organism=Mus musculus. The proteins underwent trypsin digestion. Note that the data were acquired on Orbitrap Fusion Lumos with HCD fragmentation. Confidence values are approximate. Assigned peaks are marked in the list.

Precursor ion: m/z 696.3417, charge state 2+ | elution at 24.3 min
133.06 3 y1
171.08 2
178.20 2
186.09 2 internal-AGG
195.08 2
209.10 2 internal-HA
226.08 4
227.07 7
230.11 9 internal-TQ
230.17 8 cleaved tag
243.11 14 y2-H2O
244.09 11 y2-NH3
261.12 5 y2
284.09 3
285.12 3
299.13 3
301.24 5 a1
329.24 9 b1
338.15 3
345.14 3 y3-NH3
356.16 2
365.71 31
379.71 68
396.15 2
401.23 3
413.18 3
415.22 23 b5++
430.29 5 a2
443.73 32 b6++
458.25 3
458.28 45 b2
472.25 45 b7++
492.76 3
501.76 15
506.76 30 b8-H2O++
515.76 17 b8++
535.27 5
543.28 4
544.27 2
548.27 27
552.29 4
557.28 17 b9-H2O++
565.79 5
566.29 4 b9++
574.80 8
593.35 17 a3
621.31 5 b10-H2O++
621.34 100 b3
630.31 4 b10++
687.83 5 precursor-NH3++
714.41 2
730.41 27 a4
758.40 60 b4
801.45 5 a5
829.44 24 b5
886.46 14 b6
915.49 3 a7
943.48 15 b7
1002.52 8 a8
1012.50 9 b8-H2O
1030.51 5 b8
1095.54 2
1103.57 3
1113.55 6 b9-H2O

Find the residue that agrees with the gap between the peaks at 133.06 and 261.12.
The difference is 128.06, which corresponds to glutamine (Q), residue mass 128.06.

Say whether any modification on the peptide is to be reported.
Modified: yes (a TMT 6/10/11-plex tag on the N-terminus).

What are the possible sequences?
[TMT6plex]-VEYHAGGSTQN
Probability correct: 0.99